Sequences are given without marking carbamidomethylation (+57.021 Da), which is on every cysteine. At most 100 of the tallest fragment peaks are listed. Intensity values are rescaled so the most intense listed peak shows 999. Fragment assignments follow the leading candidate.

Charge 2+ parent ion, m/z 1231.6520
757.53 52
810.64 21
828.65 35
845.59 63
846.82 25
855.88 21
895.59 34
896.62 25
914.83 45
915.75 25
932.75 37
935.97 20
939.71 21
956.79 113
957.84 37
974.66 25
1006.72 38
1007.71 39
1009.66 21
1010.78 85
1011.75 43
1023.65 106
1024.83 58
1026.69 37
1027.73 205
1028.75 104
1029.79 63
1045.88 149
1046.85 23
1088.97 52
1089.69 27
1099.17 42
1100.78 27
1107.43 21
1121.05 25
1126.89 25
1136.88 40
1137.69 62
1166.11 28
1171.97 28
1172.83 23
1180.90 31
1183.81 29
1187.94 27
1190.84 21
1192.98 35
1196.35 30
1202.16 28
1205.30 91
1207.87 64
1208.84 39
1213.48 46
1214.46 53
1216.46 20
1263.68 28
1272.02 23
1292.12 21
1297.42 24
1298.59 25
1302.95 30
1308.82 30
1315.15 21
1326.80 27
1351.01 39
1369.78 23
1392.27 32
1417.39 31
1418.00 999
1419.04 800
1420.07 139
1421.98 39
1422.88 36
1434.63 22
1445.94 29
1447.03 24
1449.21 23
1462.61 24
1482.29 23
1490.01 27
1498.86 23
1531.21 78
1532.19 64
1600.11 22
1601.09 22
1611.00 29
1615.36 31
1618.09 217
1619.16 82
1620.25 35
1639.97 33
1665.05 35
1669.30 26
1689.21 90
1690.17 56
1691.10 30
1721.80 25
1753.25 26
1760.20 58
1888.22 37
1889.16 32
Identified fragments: 895.59 is y8, 1023.65 is y9, 1136.88 is y10, 1207.87 is y11, 1418.00 is y13, 1531.21 is y14, 1618.09 is y15, 1689.21 is y16, 1760.20 is y17, 1888.22 is y18, 932.75 is b9, 1045.88 is b10, 1669.30 is b16, 1006.72 is y9-NH3, 1190.84 is y11-NH3, 1302.95 is y12-H2O, 1600.11 is y15-H2O, 828.65 is b8-NH3, 914.83 is b9-H2O, 1027.73 is b10-H2O, 1421.98 is b14-H2O, 896.62 is y8 M+1, 1024.83 is y9 M+1, 1046.85 is b10 M+1, 1208.84 is y11 M+1, 1419.04 is y13 M+1, 1422.88 is b14-H2O M+1, 1532.19 is y14 M+1, 1619.16 is y15 M+1, 1690.17 is y16 M+1, 1889.16 is y18 M+1
Peptide: NLSFIQAASLPLAIQTAQEGFDK
ID confidence: 99%
Monoisotopic mass: 2461.2853 Da
Precursor error: +1.7 ppm
Intensity explained: 59%
Backbone bonds with an ion: 11 of 22
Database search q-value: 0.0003
Neutral mass: 2461.289 Da
Order not fixed by the main ion series: N1-I5, P11-L12, A17-K23

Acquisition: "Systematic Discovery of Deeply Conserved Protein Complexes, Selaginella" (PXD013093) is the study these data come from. Material from Selaginella moellendorffii was analysed. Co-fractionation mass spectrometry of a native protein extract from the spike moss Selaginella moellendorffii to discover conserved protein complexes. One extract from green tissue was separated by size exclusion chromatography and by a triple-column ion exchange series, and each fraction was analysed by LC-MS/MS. Sample conditions: run type: fraction series; material: green tissue; extract: native protein extract, size exclusion chromatography; fraction: SEC fraction 30. Digested with trypsin. Note that the instrument was Orbitrap Fusion Lumos. Fragment tolerance: 0.5 m/z.